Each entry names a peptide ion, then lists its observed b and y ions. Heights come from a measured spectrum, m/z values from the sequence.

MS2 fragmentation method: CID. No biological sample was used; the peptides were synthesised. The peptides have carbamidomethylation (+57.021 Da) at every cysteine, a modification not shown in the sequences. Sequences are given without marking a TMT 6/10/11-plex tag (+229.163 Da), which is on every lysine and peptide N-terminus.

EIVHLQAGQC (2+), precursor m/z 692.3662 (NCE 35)
307.107 2 y2
359.213 3 b1
364.129 2 y3
411.258 5 b5 2+
435.166 13 y4
472.297 5 b2
475.287 29 b6 2+
510.806 34 b7 2+
513.263 2 y9 2+
539.316 18 b8 2+
563.224 10 y5
571.365 19 b3
603.346 100 b9 2+
676.308 10 y6
708.424 19 b4
813.367 10 y7
821.508 24 b5
912.436 3 y8
949.567 29 b6
1020.604 6 b7
1025.520 2 y9
1077.625 8 b8

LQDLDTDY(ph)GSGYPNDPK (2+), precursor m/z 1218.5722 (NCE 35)
376.276 6 y1
471.313 3 b2
473.328 100 y2
586.340 18 b3
588.355 2 y3
699.424 5 b4
702.398 2 y4
799.451 20 y5
814.451 25 b5
869.364 1 y13 2+
915.498 4 b6
962.514 4 y6
983.419 1 y15 2+
1019.536 5 y7
1030.525 23 b7
1047.449 2 y16 2+
1106.568 5 y8
1163.589 25 y9
1273.555 3 b8
1330.577 2 b9
1406.619 8 y10
1417.609 2 b10
1474.630 3 b11
1521.646 2 y11
1622.694 9 y12
1637.693 24 b12
1734.746 2 b13
1737.721 3 y13
1848.789 4 b14
1850.805 5 y14
1963.816 74 b15
1965.832 8 y15

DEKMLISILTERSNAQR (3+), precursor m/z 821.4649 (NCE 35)
303.178 3 y2
345.197 9 b1
366.199 19 y6 2+
374.215 1 y3
416.252 5 b3 2+
430.720 2 y7 2+
474.240 6 b2
481.773 16 b4 2+
488.258 3 y4
537.786 5 y9 2+
538.315 27 b5 2+
575.290 13 y5
594.857 37 b6 2+
638.373 31 b7 2+
694.915 27 b8 2+
731.391 8 y6
751.457 26 b9 2+
801.981 98 b10 2+
831.498 3 b3
866.502 5 b11 2+
944.553 26 b12 2+
961.481 2 y8
962.538 3 b4
988.069 3 b13 2+
995.077 9 y15 2+
1045.090 12 b14 2+
1059.599 28 y16 2+
1074.565 6 y9
1075.622 14 b5
1080.609 10 b15 2+
1144.638 100 b16 2+
1187.649 1 y10
1188.706 6 b6
1274.681 1 y11
1275.738 5 b7
1501.906 1 b9
1731.997 3 b11

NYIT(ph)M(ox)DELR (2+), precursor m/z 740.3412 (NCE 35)
288.203 77 y2
340.158 1 y5 2+
344.213 21 b1
417.246 80 y3
487.207 2 y7 2+
507.276 22 b2
532.273 25 y4
620.361 47 b3
679.308 100 y5
801.375 2 b4
860.322 18 y6
948.410 4 b5
973.406 7 y7
1063.437 51 b6
1136.469 13 y8
1192.479 35 b7
1305.564 14 b8

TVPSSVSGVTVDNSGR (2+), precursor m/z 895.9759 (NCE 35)
319.172 5 y3
331.218 27 b1
430.286 47 b2
433.215 73 y4
527.339 1 b3
548.242 22 y5
614.371 4 b4
647.311 5 y6
681.336 3 y14 2+
701.403 11 b5
730.871 5 y15 2+
748.358 12 y7
800.472 12 b6
847.427 4 y8
904.448 5 y9
944.525 7 b8
991.480 16 y10
1043.593 16 b9
1090.549 7 y11
1144.641 10 b10
1177.581 6 y12
1243.710 10 b11
1264.613 4 y13
1358.736 67 b12
1361.666 100 y14
1460.734 11 y15
1472.779 2 b13
1616.833 4 b15

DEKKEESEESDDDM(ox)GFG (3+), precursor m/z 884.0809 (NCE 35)
345.197 16 b1
427.165 3 y4
474.240 5 b2
542.192 3 y5
594.881 5 b4 2+
657.218 3 y6
659.403 29 b5 2+
723.924 29 b6 2+
767.440 13 b7 2+
831.498 34 b3
859.277 100 y8
896.483 16 b9 2+
939.999 16 b10 2+
988.320 8 y9
997.512 82 b11 2+
1055.026 71 b12 2+
1089.001 8 y15 2+
1112.539 90 b13 2+
1153.523 29 y16 2+
1186.057 16 b14 2+
1204.395 3 y11
1214.568 34 b15 2+